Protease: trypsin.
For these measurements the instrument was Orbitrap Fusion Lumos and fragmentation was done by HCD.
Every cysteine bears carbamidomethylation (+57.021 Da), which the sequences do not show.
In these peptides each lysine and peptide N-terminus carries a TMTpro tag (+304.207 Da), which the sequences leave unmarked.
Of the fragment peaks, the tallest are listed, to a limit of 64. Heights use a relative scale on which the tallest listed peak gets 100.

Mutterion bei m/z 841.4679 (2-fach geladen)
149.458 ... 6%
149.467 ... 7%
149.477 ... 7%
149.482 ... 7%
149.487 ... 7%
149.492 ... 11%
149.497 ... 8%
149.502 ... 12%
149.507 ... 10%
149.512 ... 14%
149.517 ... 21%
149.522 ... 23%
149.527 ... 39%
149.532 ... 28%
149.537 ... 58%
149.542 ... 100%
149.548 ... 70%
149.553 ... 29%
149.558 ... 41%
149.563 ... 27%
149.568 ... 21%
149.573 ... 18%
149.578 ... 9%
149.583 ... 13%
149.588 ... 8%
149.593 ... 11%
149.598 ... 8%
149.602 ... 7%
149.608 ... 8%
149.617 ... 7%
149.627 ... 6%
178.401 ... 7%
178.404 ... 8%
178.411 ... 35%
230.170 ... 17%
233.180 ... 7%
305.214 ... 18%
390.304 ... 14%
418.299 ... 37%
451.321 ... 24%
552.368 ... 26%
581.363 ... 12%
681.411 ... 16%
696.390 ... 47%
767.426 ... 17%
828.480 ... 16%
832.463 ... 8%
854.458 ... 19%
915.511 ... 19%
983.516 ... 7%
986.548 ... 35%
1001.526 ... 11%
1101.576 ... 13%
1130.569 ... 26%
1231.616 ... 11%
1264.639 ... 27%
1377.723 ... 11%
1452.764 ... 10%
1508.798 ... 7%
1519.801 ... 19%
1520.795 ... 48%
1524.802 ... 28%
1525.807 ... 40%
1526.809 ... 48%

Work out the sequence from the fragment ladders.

For precursor m/z 841.4679 and charge 2+: neutral mass 1680.921 Da.

From the C-terminus, the y series, with water plus one proton (19.018) as its origin:
y1 451.321: +432.303 = K(+304.21)
y2 552.368: +101.047 = T
y3 681.411: +129.043 = E
y4 828.480: +147.069 = F
y5 915.511: +87.031 = S
y6 986.548: +71.037 = A
y7 1101.576: +115.028 = D
y8 1264.639: +163.063 = Y
Going from the last y ion to the whole peptide (MH+): 417.29 = L/I with the terminal +304.21

Stepping through the b ions from the N-terminus, beginning from a proton (1.007):
b1 418.299: +417.292 = L/I with the terminal +304.21
b2 581.363: +163.064 = Y
b3 696.390: +115.027 = D
b4 767.426: +71.036 = A
b5 854.458: +87.032 = S
b6 1001.526: +147.068 = F
b7 1130.569: +129.043 = E
b8 1231.616: +101.047 = T
Last b ion to MH+ minus water: 432.30 = K(+304.21)

The peptide matched here is LYDASFETK; its mass is calculated as 1680.922 Da. The ladders do not distinguish L from I.

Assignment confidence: 0.99
Fragment matches:
y1 +K: 451.321
y2 +T: 552.368
y3 +E: 681.411
y4 +F: 828.480
y5 +S: 915.511
y6 +A: 986.548
y7 +D: 1101.576
y8 +Y: 1264.639
b1 +L: 418.299
b2 +Y: 581.363
b3 +D: 696.390
b4 +A: 767.426
b5 +S: 854.458
b6 +F: 1001.526
b7 +E: 1130.569
b8 +T: 1231.616
b6-H2O: 983.516
a1: 390.304
prec-H2O²⁺: 832.463
whole tag: 305.214